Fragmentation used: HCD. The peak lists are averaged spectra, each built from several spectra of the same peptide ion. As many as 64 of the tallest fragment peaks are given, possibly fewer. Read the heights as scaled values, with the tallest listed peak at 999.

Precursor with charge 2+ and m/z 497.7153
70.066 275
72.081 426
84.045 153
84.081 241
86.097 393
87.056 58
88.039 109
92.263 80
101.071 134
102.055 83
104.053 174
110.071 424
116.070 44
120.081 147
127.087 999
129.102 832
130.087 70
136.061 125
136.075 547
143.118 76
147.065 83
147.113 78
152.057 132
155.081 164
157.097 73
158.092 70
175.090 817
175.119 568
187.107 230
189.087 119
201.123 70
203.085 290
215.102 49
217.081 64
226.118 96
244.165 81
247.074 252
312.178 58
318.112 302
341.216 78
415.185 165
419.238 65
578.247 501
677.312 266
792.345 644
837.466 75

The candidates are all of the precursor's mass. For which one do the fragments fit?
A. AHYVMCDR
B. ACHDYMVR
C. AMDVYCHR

The answer is C, AMDVYCHR. For the b and y ions, the match counts are 1 for A, 1 for B and 8 for C.

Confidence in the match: almost certain, 99%
Matched peaks:
72.081,immonium V
88.039,immonium D
104.053,immonium M
110.071,immonium H
136.075,immonium Y
158.092,y1-NH3
175.090,a2
175.119,y1
187.107,int. DV-CO
203.085,b2
215.102,int. DV
247.074,int. MD
312.178,y2
318.112,b3
415.185,y3
578.247,y4
677.312,y5
792.345,y6